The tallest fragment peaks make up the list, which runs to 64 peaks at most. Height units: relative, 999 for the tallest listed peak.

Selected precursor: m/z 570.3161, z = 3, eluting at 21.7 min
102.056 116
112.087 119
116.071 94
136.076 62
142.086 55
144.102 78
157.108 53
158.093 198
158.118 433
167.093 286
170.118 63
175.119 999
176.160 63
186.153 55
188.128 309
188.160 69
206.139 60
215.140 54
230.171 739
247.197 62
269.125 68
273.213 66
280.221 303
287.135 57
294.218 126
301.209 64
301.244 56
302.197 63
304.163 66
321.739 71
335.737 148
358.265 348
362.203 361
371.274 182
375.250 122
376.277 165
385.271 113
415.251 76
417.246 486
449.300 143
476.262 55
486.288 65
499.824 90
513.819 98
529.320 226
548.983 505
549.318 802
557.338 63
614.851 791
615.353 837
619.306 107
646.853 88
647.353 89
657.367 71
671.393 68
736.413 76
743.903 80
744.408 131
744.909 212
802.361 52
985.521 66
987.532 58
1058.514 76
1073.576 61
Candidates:
1. [TMT6plex]-K[TMT6plex]M[Oxidation]VQESDLER (confidence 0.99)
PTMs: a TMT 6/10/11-plex tag on the N-terminus, a TMT 6/10/11-plex tag on K1 and oxidation on M2
Monoisotopic mass: 1707.9231 Da
Explained intensity: 39%
Cleavages seen: 5 of 9
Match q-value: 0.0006
Source protein: Alpha-1,3/1,6-mannosyltransferase ALG2 (Alg2, Q9DBE8)
Residues: 286-295
Observed mass: 1707.926 Da
Order not shown by the fragments: M2-E5, S6-D7
Annotated peaks: 175.119 y1+; 304.163 y2+; 417.246 y3+; 619.306 y5+; 294.218 b1++; 646.853 b7++; 157.108 y1-H2O+; 158.093 y1-NH3+; 287.135 y2-NH3+; 1058.514 y9-CH4SO+; 548.983 prec-CH4SO+++; 102.056 immonium E; 112.087 immonium R-NH3; 230.171 whole tag; 549.318 prec-CH4SO+++ iso1; 647.353 b7++ iso1

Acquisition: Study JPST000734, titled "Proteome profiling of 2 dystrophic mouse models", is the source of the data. The sample originates from Mus musculus. Experimental condition: strain: C57BL/6 background; material: tibialis anterior muscle; health: mixed: healthy and Duchenne muscular dystrophy models; time: 16 weeks of age; multiplexed genotypes: wild type, mdx, mdx52 (3 mice each); fraction: IEF fraction 72. Peptides were produced with trypsin as the protease. The mass spectrometer used was Q Exactive, with HCD as the fragmentation method.